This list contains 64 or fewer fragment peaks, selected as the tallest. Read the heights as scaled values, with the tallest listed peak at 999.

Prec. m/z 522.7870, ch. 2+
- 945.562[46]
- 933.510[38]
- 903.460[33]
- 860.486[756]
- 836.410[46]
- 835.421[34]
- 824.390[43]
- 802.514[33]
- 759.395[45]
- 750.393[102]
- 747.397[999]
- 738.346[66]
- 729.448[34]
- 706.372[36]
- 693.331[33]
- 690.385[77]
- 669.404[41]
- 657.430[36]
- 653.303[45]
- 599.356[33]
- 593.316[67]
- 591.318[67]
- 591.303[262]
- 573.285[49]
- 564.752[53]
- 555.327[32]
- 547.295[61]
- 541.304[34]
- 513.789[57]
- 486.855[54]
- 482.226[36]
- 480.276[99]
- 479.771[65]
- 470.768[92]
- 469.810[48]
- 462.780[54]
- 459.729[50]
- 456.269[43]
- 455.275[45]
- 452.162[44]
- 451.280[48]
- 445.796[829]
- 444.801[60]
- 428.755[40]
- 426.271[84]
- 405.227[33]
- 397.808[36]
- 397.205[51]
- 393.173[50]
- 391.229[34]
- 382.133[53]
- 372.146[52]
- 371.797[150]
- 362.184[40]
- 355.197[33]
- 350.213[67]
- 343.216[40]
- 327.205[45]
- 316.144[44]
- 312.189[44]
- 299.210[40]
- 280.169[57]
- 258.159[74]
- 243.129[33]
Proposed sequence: SPLGVWVMR [99%]
Modifications: none
Elemental formula: C48H77N13O11S
Bond coverage: 5 of 8
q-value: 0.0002
Protein: L,D-transpeptidase LdtX (ldtX, A0A0H3CG77)
Residues: 40-48
Peak assignments: y6 747.397; y7 860.486; y4 591.303; y5 690.385; b3-H2O 280.169; precursor-H2O 2+ 513.789; a4 327.205; y3 405.227; b4 355.197

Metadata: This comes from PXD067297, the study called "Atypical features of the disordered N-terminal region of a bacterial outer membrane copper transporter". Sample organism: Caulobacter vibrioides NA1000. Sample details: strain: NA1000; medium: PYE. enzyme=trypsin. Note that the instrument was timsTOF Pro.